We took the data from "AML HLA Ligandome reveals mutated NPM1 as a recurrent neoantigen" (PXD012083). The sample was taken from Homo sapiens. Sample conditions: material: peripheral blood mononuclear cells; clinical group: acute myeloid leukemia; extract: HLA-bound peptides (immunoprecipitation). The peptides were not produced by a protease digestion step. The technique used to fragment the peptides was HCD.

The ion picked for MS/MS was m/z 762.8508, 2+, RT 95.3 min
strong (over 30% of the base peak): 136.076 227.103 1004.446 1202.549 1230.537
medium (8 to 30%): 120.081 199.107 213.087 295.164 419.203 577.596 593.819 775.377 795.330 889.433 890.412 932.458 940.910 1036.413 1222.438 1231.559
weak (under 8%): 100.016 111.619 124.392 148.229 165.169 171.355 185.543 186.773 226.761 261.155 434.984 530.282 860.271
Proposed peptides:
1. FDRINENDPEYI, 0.90
Elemental formula: C67H97N17O24
Mass error: -1.4 ppm
Bonds covered: 5 of 11
Peaks accounted for:
| m/z | ion |
|---|---|
| 120.081 | imm F |
| 136.076 | imm Y |
| 199.107 | int(PE-CO) |
| 213.087 | int(DP) |
| 227.103 | int(PE) |
| 295.164 | y2 |
| 419.203 | b3 |
| 775.377 | b6 |
| 889.433 | b7 |
| 1004.446 | b8 |
| 1202.549 | a10 |
| 1230.537 | b10 |